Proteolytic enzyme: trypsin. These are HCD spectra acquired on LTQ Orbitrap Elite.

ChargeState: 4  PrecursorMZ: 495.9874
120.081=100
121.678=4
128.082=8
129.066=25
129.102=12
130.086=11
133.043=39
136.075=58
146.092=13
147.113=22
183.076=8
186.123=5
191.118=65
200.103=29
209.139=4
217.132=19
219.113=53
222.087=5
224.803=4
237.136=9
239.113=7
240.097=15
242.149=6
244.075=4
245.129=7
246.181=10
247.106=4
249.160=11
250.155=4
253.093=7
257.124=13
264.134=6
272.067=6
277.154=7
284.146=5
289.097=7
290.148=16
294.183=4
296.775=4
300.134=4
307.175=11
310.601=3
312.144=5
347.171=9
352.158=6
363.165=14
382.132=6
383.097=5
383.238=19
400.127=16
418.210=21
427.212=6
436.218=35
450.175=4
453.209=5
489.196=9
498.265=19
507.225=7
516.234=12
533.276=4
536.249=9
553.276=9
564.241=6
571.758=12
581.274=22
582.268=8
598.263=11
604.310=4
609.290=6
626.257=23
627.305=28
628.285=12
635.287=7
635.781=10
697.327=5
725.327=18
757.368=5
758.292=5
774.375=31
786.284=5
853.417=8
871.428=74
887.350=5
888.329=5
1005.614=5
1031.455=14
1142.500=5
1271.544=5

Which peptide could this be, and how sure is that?
AFAQYLQQC[Carbamidomethyl]PFEDHVK, 99%

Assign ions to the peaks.
120.081 imm. F; 129.102 y1-H2O; 130.086 y1-NH3; 133.043 imm. C(cam); 136.075 imm. Y; 147.113 y1; 191.118 a2; 200.103 internal AQ; 209.139 internal HV-CO; 217.132 internal PF-CO; 219.113 b2; 237.136 internal HV; 242.149 internal LQ; 245.129 internal PF; 246.181 y2; 249.160 internal YL-CO; 253.093 internal DH; 257.124 internal QQ; 277.154 internal YL; 289.097 internal QC[Carbamidomethyl]; 290.148 b3; 347.171 internal FAQ; 352.158 internal DHV; 363.165 internal AQY; 382.132 internal EDH; 383.238 y3; 418.210 b4; 427.212 y7-H2O^2; 436.218 y7^2; 489.196 internal PFED; 498.265 y4; 507.225 y8-H2O^2; 516.234 y8^2; 553.276 a5; 564.241 b5-NH3; 581.274 b5; 609.290 y5-H2O; 626.257 internal PFEDH; 627.305 y5; 635.287 y10-H2O^2; 635.781 y10-NH3^2; 725.327 internal PFEDHV; 774.375 y6; 853.417 y7-H2O; 871.428 y7; 1031.455 y8; 1142.500 y9-NH3

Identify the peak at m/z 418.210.
At m/z 418.210: b4, corresponding to the first 4 residues (AFAQ), charge 1+.

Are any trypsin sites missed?
It has none.